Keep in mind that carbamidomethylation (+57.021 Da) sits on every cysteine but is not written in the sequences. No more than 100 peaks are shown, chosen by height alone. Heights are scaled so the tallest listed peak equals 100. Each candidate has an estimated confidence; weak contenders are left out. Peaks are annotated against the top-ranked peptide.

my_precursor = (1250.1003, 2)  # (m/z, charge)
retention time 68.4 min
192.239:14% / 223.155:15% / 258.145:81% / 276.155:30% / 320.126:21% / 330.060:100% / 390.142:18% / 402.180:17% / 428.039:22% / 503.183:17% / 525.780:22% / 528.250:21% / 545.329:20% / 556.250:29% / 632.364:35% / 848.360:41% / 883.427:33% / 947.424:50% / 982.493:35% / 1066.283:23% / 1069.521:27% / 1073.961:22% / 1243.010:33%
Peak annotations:
258.145,y2-H2O
276.155,y2
320.126,b3
545.329,y5
556.250,b5-CH4SO
632.364,y6
848.360,b7
883.427,b8-CH4SO
947.424,b8
982.493,b9-CH4SO
Call: AM[+15.9949]TYHLDVVSAEQQMFSGLVEK (0.90)
Molecular formula: C109H171N27O36S2
Backbone bonds with an ion: 6 of 21
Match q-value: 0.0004
Observed mass: 2498.186 Da

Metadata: Digestion was done with trypsin.